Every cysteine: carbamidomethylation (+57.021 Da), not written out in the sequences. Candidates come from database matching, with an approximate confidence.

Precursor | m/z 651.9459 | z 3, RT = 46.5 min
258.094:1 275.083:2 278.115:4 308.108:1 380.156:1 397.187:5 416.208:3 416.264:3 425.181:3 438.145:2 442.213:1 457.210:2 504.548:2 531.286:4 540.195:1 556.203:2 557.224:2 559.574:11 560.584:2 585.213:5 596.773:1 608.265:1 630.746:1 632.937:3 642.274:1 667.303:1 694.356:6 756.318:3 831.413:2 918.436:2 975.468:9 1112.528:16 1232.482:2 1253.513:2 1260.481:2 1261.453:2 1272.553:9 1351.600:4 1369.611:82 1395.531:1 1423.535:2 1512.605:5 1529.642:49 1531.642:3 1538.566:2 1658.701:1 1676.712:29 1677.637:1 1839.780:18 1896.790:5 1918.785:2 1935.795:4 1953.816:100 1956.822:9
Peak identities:
m/z 416.264: y4+
m/z 531.286: y5+
m/z 694.356: y6+
m/z 831.413: y7+
m/z 416.208: y7++
m/z 918.436: y8+
m/z 975.468: y9+
m/z 1112.528: y10+
m/z 1272.553: y11+
m/z 1369.611: y12+
m/z 1529.642: y13+
m/z 1676.712: y14+
m/z 559.574: y14+++
m/z 1839.780: y15+
m/z 1896.790: y16+
m/z 632.937: y16+++
m/z 278.115: b3+
m/z 425.181: b4+
m/z 585.213: b5+
m/z 1260.481: b11+
m/z 630.746: b11++
m/z 1423.535: b12+
m/z 1538.566: b13+
m/z 1351.600: y12-H2O+
m/z 1512.605: y13-NH3+
m/z 756.318: y13-H2O++
m/z 1658.701: y14-H2O+
m/z 397.187: a4+
m/z 1232.482: a11+
m/z 1395.531: a12+
m/z 1953.816: precursor+
m/z 308.108: int(FC)
Suggested sequence: GGYFCPCHGSHYDLAGR (confidence 0.99)
Share of listed intensity explained: 90% | Bond coverage: 13 of 16 | Measured neutral mass: 1952.816 Da | Order not shown by the fragments: L14-R17

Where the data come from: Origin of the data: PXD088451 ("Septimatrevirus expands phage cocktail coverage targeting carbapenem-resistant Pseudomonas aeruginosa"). The sample was digested using trypsin. Instrument used: timsTOF HT.